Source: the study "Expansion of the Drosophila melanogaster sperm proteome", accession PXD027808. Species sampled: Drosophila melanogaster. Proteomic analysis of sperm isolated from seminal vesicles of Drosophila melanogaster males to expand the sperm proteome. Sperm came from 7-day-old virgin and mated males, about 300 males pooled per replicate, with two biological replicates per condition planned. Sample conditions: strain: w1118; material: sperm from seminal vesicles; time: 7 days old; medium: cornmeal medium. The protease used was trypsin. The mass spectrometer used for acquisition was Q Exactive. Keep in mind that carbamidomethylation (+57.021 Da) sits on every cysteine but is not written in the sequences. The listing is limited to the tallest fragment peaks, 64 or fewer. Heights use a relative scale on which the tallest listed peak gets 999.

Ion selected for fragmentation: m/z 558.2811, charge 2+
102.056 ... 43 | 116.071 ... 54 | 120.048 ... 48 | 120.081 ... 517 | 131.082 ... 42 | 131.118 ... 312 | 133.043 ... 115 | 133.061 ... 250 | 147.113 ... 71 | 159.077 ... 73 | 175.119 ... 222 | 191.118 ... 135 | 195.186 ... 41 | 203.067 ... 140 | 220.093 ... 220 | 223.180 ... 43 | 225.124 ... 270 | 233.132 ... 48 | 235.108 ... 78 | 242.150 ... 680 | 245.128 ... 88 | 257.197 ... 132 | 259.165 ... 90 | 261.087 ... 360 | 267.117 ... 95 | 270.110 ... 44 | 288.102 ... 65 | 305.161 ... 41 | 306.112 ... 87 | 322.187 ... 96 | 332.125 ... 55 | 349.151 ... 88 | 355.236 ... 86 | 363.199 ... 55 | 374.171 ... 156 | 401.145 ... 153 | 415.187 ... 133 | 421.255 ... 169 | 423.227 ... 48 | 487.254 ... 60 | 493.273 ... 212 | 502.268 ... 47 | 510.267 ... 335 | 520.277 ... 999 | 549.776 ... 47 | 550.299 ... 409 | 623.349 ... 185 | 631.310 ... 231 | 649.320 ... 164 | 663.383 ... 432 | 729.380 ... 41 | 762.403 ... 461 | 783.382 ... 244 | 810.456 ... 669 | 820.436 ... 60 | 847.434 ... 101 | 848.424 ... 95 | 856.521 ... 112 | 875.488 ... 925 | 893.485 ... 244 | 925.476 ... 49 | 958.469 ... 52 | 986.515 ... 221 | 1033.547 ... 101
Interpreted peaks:
175.119 → y1
322.187 → y2
421.255 → y3
550.299 → y4
663.383 → y5
810.456 → y6
159.077 → b2
306.112 → b3
305.161 → y2-NH3
893.485 → y7-CH4SO
288.102 → b3-H2O
502.268 → b5-CH4SO
631.310 → b6-CH4SO
131.082 → a2
102.056 → E immonium
120.081 → F immonium
Assignment: GTM[Oxidation]FLEVFR
Match probability: 99%
Modified residues: oxidation on M3 | Elemental formula: C51H78N12O14S | Calculated monoisotopic mass: 1114.5481 Da | Precursor mass error: -0.4 ppm | Precursor neutral mass: 1114.548 Da | Residues whose order the peaks leave open: G1-T2
Further peaks fit a co-eluting peptide: LQLLEPFEK [z=2] - y1 147.113, b2 242.150, b3 355.236, y3 423.227, y4 520.277, y5 649.320, y6 762.403, y7 875.488